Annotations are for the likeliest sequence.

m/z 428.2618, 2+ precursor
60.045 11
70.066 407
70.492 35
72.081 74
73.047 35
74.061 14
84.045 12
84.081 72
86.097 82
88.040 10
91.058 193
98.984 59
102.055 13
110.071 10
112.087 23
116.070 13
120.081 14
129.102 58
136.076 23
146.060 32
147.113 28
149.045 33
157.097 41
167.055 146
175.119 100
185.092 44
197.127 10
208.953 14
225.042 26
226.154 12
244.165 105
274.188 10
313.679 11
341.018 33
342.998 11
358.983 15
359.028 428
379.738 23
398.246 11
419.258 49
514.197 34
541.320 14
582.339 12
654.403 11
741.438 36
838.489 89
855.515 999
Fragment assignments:
Imm-S	60.045
Imm-P	70.066
Imm-V	72.081
Imm-Q-NH3	84.045
Imm-L/I	86.097
Imm-R-NH3	112.087
a2	157.097
y1	175.119
b2	185.092
y2	274.188
y6(2+)	379.738
p-H2O(2+)	419.258
y4-NH3	541.320
b5	582.339
y5-NH3	654.403
y6-NH3	741.438
p	855.515
Putative IDs: {"PSLQRVR": 0.25, "PSIQRVR": 0.25, "something unlisted": 0.50}
Mass alone cannot separate the I and L versions.
Precursor neutral mass: 854.509 Da

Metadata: The specimen is from Homo sapiens. Recorded for this sample: material: cerebrospinal fluid. Digestion: trypsin. Acquired on Q Exactive. Fragment m/z values are singly charged equivalents where a charge could be assigned, and as recorded otherwise.